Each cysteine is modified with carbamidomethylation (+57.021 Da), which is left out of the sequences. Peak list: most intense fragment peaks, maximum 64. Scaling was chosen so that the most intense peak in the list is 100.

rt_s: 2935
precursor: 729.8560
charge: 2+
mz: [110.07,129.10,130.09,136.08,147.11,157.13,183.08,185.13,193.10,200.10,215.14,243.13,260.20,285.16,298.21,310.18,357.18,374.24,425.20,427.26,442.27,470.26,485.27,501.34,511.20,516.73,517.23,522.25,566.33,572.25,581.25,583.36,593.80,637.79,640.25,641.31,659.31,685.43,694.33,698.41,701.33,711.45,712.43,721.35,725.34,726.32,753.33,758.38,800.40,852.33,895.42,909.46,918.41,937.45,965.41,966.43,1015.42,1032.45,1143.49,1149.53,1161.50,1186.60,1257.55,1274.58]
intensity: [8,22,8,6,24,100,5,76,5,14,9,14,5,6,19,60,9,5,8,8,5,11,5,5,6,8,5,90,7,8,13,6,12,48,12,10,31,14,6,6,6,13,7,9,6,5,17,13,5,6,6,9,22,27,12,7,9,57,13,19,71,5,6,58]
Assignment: AIIENCVHPDYK
ID confidence: almost certain
PTMs: only the fixed ones
Formula: C64H99N17O20S
Precursor mass error: +0.1 ppm
Matched intensity: 81%
Bond coverage: 11 of 11
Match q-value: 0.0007
Specificity: one end was not made by the enzyme
Annotation: 147.11 = y(1), 310.18 = y(2), 425.20 = y(3), 522.25 = y(4), 659.31 = y(5), 758.38 = y(6), 918.41 = y(7), 1032.45 = y(8), 516.73 = y(8)^2, 1161.50 = y(9), 581.25 = y(9)^2, 1274.58 = y(10), 637.79 = y(10)^2, 694.33 = y(11)^2, 185.13 = b(2), 298.21 = b(3), 701.33 = b(6), 800.40 = b(7), 937.45 = b(8), 1149.53 = b(10), 129.10 = y(1)-18, 130.09 = y(1)-17, 641.31 = y(5)-18, 1143.49 = y(9)-18, 572.25 = y(9)-18^2, 1257.55 = y(10)-17, 157.13 = a(2), 909.46 = a(8), 721.35 = p-17^2, 215.14 = IE-28 internal, 243.13 = IE internal, 357.18 = IEN internal, 470.26 = IIEN internal, 511.20 = NCVH internal, 110.07 = Imm-H, 136.08 = Imm-Y

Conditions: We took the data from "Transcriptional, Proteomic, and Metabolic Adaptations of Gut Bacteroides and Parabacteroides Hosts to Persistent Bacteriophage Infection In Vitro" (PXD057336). Digestion: trypsin. The fragmentation method was HCD, and the measurements were made on Orbitrap Exploris 480.